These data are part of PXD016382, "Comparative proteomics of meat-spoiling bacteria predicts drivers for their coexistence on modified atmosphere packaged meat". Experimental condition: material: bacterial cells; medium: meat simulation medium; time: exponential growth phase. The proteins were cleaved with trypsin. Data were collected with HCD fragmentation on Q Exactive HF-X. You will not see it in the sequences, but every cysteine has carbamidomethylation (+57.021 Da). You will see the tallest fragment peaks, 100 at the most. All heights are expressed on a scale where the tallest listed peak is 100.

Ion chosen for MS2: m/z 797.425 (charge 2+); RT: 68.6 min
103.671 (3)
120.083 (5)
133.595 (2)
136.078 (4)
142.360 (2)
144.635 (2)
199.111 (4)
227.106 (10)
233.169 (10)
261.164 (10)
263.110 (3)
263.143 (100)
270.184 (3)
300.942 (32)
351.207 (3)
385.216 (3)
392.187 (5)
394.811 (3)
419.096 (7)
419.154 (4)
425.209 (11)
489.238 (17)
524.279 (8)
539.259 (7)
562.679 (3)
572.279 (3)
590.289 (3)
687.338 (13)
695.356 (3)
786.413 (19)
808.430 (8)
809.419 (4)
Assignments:
263.143	y2+ +PF
392.187	y3+ +E
489.238	y4+ +P
590.289	y5+ +T
687.338	y6+ +P
786.413	y7+ +V
261.164	b2+ +FL
539.259	b4+ +YD
808.430	b7+ +IGV
572.279	y5-H2O+
233.169	a2+
199.111	internal PT
227.106	internal PE
270.184	internal IGV
385.216	internal DIGV
425.209	internal PTPE
120.083	immonium F
136.078	immonium Y
Candidate: FLYDIGVVPTPEPF
Chance of being right: 0.99
Mods: none
Chemical formula: C79H112N14O21
Calculated monoisotopic mass: 1592.8126 Da
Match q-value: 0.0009
From protein: Leucine--tRNA ligase (leuS, A0A2X0SDT2)
Taxon: Brochothrix thermosphacta
Precursor neutral mass: 1592.835 Da
Specificity: one end was not made by the enzyme
Residues the ladder does not order: F1-L2, Y3-D4, I5-V7, P13-F14